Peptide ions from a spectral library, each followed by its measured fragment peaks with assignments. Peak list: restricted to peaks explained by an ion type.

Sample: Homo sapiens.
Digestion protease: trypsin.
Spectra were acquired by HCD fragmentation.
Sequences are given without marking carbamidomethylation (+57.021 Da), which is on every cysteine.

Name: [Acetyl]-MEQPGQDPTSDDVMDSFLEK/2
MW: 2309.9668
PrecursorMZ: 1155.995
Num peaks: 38
120.082 3 Imm-F
129.103 2 y1-H2O+
130.087 2 y1-NH3+
146.065 7 a1+
147.114 3 y1+
155.082 3 internal-PG
174.059 14 b1+
240.099 27 internal-EQ-H2O
244.093 3 internal-QD
258.110 19 internal-EQ
258.146 8 y2-H2O+
276.157 8 y2+
283.141 37 internal-QPG
301.115 4 internal-GQD
303.102 14 b2+
389.241 10 y3+
398.168 95 internal-PGQD
431.160 8 b3+
516.196 3 internal-PTSDD
536.310 8 y4+
623.341 20 y5+
738.372 10 y6+
742.335 8 y13++
854.885 2 y15-H2O++
869.415 14 y7+
931.916 3 y17-H2O++
932.404 13 y17-NH3++
940.918 100 y17++
968.481 7 y8+
995.945 6 y18-H2O++
1083.515 7 y9+
1198.537 7 y10+
1285.574 7 y11+
1386.615 3 y12+
1483.674 33 y13+
1598.712 11 y14+
1880.820 2 y17+
1881.823 3 y17+ iso1
ID confidence: high